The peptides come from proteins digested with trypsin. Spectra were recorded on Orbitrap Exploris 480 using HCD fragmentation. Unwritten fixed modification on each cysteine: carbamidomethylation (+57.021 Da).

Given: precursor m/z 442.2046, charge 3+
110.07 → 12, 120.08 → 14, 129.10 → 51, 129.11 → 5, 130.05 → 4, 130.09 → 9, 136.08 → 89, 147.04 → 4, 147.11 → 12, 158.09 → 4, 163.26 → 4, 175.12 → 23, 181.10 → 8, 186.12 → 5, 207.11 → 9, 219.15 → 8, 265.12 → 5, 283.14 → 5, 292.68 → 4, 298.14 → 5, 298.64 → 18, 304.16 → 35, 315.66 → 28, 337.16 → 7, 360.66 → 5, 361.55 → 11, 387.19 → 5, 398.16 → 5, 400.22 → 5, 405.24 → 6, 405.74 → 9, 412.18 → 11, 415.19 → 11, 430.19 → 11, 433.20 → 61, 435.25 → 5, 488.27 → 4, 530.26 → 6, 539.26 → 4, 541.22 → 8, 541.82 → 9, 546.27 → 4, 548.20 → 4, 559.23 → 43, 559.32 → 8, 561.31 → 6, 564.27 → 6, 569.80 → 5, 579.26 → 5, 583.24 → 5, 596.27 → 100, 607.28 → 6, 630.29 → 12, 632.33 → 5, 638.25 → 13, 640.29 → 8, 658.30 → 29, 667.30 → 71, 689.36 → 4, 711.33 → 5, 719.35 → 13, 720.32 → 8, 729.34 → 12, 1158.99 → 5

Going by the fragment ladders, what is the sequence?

Precursor (3+) at m/z 442.2046: neutral mass 1323.592 Da.

y ladder from the C-terminus, baseline water + proton = 19.018:
y1 175.12: +156.10 = R
y2 304.16: +129.04 = E
y3 433.20: +129.04 = E
y4 596.27: +163.07 = Y
y5 667.30: +71.03 = A
What is left from the last y ion to MH+: 657.30 = an unresolved gap

b ladder as read from the N-terminus, with a proton (1.007) as the base:
b(n) 430.19: +429.18 = an unresolved gap
b(n) 559.23: +129.04 = E
b(n) 658.30: +99.07 = V
b(n) 729.34: +71.04 = A

The steps fix <gap 429.18>EVAYEER, where a mass stands for residues that they leave open.

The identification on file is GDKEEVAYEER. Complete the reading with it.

Gap 429.18 -> GDKE (429.186)
Its calculated mass is 1323.594 Da, and the precursor gives 1323.592.

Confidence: 0.99
What each peak is:
129.11,R immonium
136.08,Y immonium
158.09,y(1)-NH3
175.12,y(1)
283.14,b(3)-H2O
298.64,y(4)^2
304.16,y(2)
387.19,int KEE
412.18,b(4)-H2O
415.19,y(3)-H2O
430.19,b(4)
433.20,y(3)
541.22,b(5)-H2O
559.23,b(5)
596.27,y(4)
640.29,b(6)-H2O
658.30,b(6)
667.30,y(5)
711.33,b(7)-H2O
729.34,b(7)